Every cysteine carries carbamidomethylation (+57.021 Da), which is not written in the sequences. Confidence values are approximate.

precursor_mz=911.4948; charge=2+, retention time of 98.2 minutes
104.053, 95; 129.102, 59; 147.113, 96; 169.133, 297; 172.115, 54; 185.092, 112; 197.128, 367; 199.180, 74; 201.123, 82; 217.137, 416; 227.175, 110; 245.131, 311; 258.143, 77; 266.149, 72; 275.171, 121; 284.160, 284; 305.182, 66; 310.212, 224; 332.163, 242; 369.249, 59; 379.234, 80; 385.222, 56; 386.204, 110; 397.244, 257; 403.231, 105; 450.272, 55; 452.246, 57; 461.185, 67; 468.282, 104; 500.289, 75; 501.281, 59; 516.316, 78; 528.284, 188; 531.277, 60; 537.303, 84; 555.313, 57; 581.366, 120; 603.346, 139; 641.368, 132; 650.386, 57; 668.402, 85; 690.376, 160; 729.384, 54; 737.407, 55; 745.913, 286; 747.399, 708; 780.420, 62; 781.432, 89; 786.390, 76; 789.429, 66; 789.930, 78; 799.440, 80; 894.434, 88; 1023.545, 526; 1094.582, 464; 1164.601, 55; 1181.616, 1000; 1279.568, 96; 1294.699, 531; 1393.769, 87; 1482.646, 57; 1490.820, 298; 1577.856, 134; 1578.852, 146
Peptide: MLSPVLSALYGSSLQQK [0.99]
Modified residues: none; Theoretical neutral mass: 1820.9706 Da; Precursor mass error: +2.4 ppm; Matched intensity: 87%; Residues the ladder does not order: M1-L2, L9-Y10
Annotated peaks: {"imm(M)": 104.053, "y1-H2O": 129.102, "y1": 147.113, "internal-PV-CO": 169.133, "internal-SP": 185.092, "internal-PV": 197.128, "internal-LS": 201.123, "a2": 217.137, "b2": 245.131, "y2-NH3": 258.143, "internal-SPV-H2O": 266.149, "y2": 275.171, "internal-SPV": 284.160, "internal-PVL": 310.212, "b3": 332.163, "y3-H2O": 385.222, "y3-NH3": 386.204, "internal-LSPV": 397.244, "y3": 403.231, "internal-PVLSA": 468.282, "a5": 500.289, "y4": 516.316, "b5": 528.284, "internal-PVLSAL": 581.366, "y5": 603.346, "b6": 641.368, "y6": 690.376, "y7-H2O": 729.384, "y14-NH3++": 737.407, "y14++": 745.913, "y7": 747.399, "y15-H2O++": 780.420, "b8-H2O": 781.432, "y15++": 789.429, "y15++ iso1": 789.930, "b8": 799.440, "y9": 1023.545, "y10": 1094.582, "y11": 1181.616, "y12": 1294.699, "y13": 1393.769, "y14": 1490.820, "y15": 1577.856, "y15 iso1": 1578.852}

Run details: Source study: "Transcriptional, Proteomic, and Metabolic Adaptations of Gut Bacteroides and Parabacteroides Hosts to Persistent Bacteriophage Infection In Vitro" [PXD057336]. Cleaved with trypsin. Note that the data were acquired on Orbitrap Exploris 480 with HCD fragmentation.